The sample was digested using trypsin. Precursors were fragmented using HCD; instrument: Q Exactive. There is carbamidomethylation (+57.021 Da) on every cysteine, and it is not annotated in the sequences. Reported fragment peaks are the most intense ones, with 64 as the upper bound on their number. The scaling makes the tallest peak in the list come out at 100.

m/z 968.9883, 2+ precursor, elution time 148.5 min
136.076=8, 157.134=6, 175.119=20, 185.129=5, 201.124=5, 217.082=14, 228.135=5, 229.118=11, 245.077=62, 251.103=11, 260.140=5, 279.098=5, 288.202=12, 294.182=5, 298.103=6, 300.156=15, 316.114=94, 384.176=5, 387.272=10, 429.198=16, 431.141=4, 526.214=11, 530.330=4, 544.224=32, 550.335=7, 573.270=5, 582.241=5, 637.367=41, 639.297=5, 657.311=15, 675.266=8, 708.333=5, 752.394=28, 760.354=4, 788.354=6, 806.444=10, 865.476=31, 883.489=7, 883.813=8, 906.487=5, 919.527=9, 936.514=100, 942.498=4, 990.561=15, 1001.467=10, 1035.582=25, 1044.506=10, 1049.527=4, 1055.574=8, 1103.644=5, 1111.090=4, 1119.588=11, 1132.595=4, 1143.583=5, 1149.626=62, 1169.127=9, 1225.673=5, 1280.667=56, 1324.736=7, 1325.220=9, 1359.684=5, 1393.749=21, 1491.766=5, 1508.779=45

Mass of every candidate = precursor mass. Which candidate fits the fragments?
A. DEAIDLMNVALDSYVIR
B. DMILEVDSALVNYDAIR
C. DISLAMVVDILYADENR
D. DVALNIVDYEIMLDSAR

Chosen: A (DEAIDLMNVALDSYVIR).

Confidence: 0.99
Annotation: y1 175.119 | y2 288.202 | y3 387.272 | y4 550.335 | y5 637.367 | y6 752.394 | y7 865.476 | y8 936.514 | y9 1035.582 | y10 1149.626 | y11 1280.667 | y12 1393.749 | y13 1508.779 | b2 245.077 | b3 316.114 | b4 429.198 | b5 544.224 | b6 657.311 | b7 788.354 | b9 1001.467 | y10-NH3 1132.595 | b3-H2O 298.103 | b5-H2O 526.214 | b6-H2O 639.297 | a2 217.082 | a7 760.354 | int. AI-CO 157.134 | int. AI 185.129 | int. ID-CO 201.124 | int. ID 229.118 | int. SY 251.103 | int. AID 300.156 | imm Y 136.076